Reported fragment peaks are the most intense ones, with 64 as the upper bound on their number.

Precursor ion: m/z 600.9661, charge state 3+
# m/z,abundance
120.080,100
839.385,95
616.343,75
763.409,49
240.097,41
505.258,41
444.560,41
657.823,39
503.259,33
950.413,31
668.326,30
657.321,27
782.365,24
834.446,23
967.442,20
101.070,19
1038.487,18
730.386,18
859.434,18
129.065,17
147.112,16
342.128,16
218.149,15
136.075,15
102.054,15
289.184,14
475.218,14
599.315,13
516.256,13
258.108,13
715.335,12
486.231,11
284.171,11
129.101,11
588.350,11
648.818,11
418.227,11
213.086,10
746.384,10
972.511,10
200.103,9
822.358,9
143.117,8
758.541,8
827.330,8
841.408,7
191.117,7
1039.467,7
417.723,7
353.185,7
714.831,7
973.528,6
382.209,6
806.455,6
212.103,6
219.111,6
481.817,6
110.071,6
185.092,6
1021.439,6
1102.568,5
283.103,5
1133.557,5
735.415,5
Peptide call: [Acetyl]-KFNALFAQGNYSEAAK (confident, 99%)
PTMs: acetylation on the N-terminus
Monoisotopic mass: 1799.8842 Da
Share of listed intensity explained: 68%
From protein: Clathrin heavy chain 1 (CLTC, Q00610)
Neutral mass: 1799.876 Da
Order not fixed by the main ion series: K1-A4
Annotation: 147.112 -> y1, 218.149 -> y2, 289.184 -> y3, 418.227 -> y4, 505.258 -> y5, 668.326 -> y6, 782.365 -> y7, 839.385 -> y8, 967.442 -> y9, 1038.487 -> y10, 503.259 -> b4, 616.343 -> b5, 763.409 -> b6, 382.209 -> b6++, 834.446 -> b7, 417.723 -> b7++, 1133.557 -> b10, 648.818 -> b11++, 129.101 -> y1-H2O, 822.358 -> y8-NH3, 950.413 -> y9-NH3, 475.218 -> y9-H2O++, 486.231 -> b4-NH3, 599.315 -> b5-NH3, 746.384 -> b6-NH3, 143.117 -> a1, 588.350 -> a5, 735.415 -> a6, 806.455 -> a7, 191.117 -> internal FA-CO, 200.103 -> internal AQ, 219.111 -> internal FA, 101.070 -> Q immonium, 102.054 -> E immonium, 120.080 -> F immonium, 136.075 -> Y immonium

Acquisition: Organism: Homo sapiens. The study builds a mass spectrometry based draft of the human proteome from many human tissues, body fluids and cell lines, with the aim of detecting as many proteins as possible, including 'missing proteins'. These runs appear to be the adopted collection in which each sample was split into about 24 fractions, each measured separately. Digestion of the proteins employed trypsin. Peptide fragmentation: HCD.